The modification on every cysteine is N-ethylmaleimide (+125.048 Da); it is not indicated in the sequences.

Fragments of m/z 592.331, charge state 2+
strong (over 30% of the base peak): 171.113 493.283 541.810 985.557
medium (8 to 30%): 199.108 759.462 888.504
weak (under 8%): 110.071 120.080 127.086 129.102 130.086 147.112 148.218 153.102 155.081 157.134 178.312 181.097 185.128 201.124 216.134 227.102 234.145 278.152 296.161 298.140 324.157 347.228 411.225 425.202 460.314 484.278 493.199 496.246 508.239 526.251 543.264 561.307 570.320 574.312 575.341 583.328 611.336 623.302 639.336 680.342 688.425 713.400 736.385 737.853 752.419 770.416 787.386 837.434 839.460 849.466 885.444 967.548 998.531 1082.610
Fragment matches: 147.112 (y1), 234.145 (y2), 347.228 (y3), 460.314 (y4), 575.341 (y5), 688.425 (y6), 759.462 (y7), 888.504 (y8), 985.557 (y9), 493.283 (y9++), 1082.610 (y10), 541.810 (y10++), 199.108 (b2), 296.161 (b3), 425.202 (b4), 496.246 (b5), 837.434 (b8), 129.102 (y1-H2O), 130.086 (y1-NH3), 216.134 (y2-H2O), 967.548 (y9-H2O), 484.278 (y9-H2O++), 181.097 (b2-H2O), 278.152 (b3-H2O), 171.113 (a2), 583.328 (prec-H2O++), 157.134 (int AI-CO), 185.128 (int AI), 201.124 (int IS), 227.102 (int PE), 298.140 (int PEA), 324.157 (int PPE), 411.225 (int PEAI), 526.251 (int PEAID), 623.302 (int PPEAID), 639.336 (int PEAIDL)
Leading candidate: TPPEAIDLISK (secure)
Intensity explained: 90%

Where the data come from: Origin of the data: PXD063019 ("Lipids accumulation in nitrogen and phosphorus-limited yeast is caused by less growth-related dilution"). Organisms in this study: Yarrowia lipolytica and Rhodotorula toruloides. The sample: strain: IFO0880; material: cells; method: label-free data-dependent acquisition, Orbitrap Fusion Lumos. Cleavage enzyme: trypsin. The method of fragmentation was HCD.